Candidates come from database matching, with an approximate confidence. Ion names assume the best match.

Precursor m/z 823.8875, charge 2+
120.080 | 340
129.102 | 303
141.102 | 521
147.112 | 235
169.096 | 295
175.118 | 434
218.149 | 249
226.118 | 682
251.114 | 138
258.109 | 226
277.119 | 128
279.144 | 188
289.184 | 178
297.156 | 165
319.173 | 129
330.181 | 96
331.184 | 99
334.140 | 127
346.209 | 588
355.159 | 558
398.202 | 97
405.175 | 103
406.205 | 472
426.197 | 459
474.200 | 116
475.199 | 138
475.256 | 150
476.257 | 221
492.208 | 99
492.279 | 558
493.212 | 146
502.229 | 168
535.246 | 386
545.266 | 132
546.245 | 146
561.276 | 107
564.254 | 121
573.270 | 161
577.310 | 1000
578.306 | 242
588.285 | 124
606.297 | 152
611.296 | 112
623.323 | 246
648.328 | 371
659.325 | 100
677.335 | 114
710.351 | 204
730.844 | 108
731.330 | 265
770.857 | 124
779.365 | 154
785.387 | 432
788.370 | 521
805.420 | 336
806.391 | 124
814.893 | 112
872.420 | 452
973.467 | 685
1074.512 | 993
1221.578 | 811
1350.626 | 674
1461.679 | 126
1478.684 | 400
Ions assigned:
175.118,y1 +R
319.173,y3 +GS
406.205,y4 +S
535.246,y5 +E
648.328,y6 +L
785.387,y7 +H
872.420,y8 +S
973.467,y9 +T
1074.512,y10 +T
1221.578,y11 +F
611.296,y11++
1350.626,y12 +E
1478.684,y13 +Q
788.370,y14++ +P
169.096,b2 +AP
297.156,b3 +Q
426.197,b4 +E
573.270,b5 +F
730.844,y13-H2O++
731.330,y13-NH3++
779.365,y14-H2O++
279.144,b3-H2O
141.102,a2
398.202,a4
814.893,p-H2O++
226.118,PQ internal
258.109,QE internal
277.119,EF internal
355.159,PQE internal
405.175,QEF internal
502.229,PQEF internal
120.080,immonium F
Match: APQEFTTSHLESGSR - 0.99
Mods: none | Calculated mass: 1645.7696 Da | Cleavages seen: 13 of 14 | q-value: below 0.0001 | Species: Mus musculus | Measured neutral mass: 1645.760 Da

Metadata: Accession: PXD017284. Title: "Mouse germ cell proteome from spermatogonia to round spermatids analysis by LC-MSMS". The sample was prepared from Mus musculus. Conditions of this sample: material: male germ cells; fraction: fraction 1. The proteins underwent trypsin digestion. Fragmentation: HCD; instrument: Q Exactive HF.